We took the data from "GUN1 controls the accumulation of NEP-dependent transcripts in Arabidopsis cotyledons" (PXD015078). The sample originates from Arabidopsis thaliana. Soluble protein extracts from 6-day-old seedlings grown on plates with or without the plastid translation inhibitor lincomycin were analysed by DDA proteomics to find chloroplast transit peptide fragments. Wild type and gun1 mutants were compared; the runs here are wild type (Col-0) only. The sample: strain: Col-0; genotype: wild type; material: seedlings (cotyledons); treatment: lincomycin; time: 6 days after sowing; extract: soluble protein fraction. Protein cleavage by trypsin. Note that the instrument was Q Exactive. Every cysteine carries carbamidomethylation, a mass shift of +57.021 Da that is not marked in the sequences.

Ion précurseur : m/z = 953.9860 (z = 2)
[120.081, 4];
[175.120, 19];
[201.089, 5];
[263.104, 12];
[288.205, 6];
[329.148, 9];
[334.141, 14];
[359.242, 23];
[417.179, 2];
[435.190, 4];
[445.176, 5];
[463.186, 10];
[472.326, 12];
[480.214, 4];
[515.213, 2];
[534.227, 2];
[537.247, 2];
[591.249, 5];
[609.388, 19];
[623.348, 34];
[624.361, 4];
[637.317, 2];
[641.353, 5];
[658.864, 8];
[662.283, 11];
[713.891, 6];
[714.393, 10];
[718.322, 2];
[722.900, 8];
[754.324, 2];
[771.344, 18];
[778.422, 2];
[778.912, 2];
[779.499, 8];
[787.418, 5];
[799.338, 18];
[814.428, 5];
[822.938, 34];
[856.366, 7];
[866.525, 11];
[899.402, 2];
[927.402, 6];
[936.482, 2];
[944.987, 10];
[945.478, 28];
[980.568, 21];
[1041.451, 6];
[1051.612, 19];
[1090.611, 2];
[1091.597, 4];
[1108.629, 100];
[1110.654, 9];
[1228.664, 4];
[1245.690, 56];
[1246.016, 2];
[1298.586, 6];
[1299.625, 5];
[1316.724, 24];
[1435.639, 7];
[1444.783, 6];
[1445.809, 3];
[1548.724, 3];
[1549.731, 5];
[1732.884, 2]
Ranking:
- FDAEQAHGANSGIHIALR, 0.99
Calculated monoisotopic mass: 1905.9446 Da | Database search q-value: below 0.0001 | Measured neutral mass: 1905.957 Da | Order not shown by the fragments: F1-D2, G12-I13
Ions assigned:
| m/z | ion |
|---|---|
| 1108.63 | y11 |
| 1245.69 | y12 |
| 623.35 | y12++ |
| 822.94 | y16++ |
| 945.48 | parent-NH3++ |
| 1316.72 | y13 |
| 359.24 | y3 |
| 980.57 | y9 |
| 609.39 | y5 |
| 1051.61 | y10 |
| 175.12 | y1 |
| 771.34 | a7 |
| 799.34 | b7 |
| 334.14 | b3 |
| 472.33 | y4 |
| 263.10 | b2 |
| 662.28 | b6 |
| 866.53 | y8 |
| 463.19 | b4 |
| 944.99 | parent-H2O++ |
| 714.39 | y14-H2O++ isotope |
| 329.15 | int(AEQ) |
| 658.86 | y13++ |
| 779.50 | y7 |
| 722.90 | y14++ |
| 1435.64 | b14 |
| 856.37 | b8 |
| 927.40 | b9 |
| 1298.59 | b13 |
| 288.21 | y2 |
| 713.89 | y14-H2O++ |
| 1444.78 | y14 |
| 1041.45 | b10 |
| 201.09 | int(AE) |
| 591.25 | b5 |
| 787.42 | y15++ |
| 445.18 | b4-H2O |
| 1549.73 | b15 isotope |
| 814.43 | y16-NH3++ |
| 1091.60 | y11-NH3 |
| 435.19 | a4 |
| 1228.66 | y12-NH3 |
| 120.08 | Imm-F |
| 1548.72 | b15 |
| 1090.61 | y11-H2O |
| 899.40 | a9 |
| 778.91 | y15-NH3++ |
| 778.42 | y15-H2O++ |
| 718.32 | b14++ |